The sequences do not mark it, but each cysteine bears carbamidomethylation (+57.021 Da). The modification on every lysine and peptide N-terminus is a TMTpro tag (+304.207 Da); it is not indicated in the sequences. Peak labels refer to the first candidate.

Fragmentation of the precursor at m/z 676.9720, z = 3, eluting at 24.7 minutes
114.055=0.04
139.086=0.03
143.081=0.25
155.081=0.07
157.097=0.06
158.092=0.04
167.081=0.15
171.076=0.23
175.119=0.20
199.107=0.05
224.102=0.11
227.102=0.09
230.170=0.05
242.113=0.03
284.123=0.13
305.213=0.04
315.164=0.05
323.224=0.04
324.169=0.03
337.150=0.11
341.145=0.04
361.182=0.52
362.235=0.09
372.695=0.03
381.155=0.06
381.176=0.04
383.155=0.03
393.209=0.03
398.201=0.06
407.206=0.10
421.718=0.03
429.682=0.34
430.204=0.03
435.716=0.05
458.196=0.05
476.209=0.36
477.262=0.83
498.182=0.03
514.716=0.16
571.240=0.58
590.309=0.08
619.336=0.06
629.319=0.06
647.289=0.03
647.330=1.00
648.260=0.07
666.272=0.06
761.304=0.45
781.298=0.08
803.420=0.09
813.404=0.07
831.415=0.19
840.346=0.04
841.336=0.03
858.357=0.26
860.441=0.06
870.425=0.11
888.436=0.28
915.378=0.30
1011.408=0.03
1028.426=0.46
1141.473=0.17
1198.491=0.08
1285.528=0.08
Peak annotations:
ion	m/z
y1+ +R	175.119
y3+ +GE	361.182
y4+ +D	476.209
y6+ +GD	648.260
y7+ +P(+15.99)	761.304
y7++	381.155
y8+ +P	858.357
y8++	429.682
y9+ +G	915.378
y9++	458.196
y10+ +P(+15.99)	1028.426
y10++	514.716
y11+ +P(+15.99)	1141.473
y11++	571.240
y12+ +G	1198.491
y13+ +S	1285.528
b1+ +G	362.235
b2+ +D	477.262
b3+ +P(+15.99)	590.309
b4+ +G	647.330
b6+ +PS	831.415
b7+ +G	888.436
y1-NH3+	158.092
y8-H2O+	840.346
y8-NH3+	841.336
y10-NH3+	1011.408
b4-H2O+	629.319
b6-H2O+	813.404
b7-H2O+	870.425
a4+	619.336
a6+	803.420
a7+	860.441
internal-P(+15.99)G-CO	143.081
internal-GP	155.081
internal-P(+15.99)G	171.076
internal-P(+15.99)P(+15.99)-CO	199.107
internal-GPS-H2O	224.102
internal-P(+15.99)P(+15.99)	227.102
internal-GPS	242.113
internal-GP(+15.99)P(+15.99)	284.123
internal-GP(+15.99)P(+15.99)G	341.145
internal-P(+15.99)P(+15.99)GP	381.176
internal-DP(+15.99)GP	383.155
internal-PP(+15.99)GDD	498.182
tag ion	305.213
Candidate peptides: {"GDP(+15.99)GPSGP(+15.99)P(+15.99)GPP(+15.99)GDDGER": "strong, 90%"}
Modified residues: oxidation on P3, oxidation on P8, oxidation on P9 and oxidation on P12 | Formula: C76[13C]7H126N22[15N]2O35 | Calculated monoisotopic mass: 2027.8993 Da | Cleavages seen: 15 of 17 | Stretches of unproven order: G13-D14, G16-E17

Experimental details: This sample is of Homo sapiens origin. The peptides result from digestion with trypsin. Acquired on Orbitrap Exploris 480 with HCD.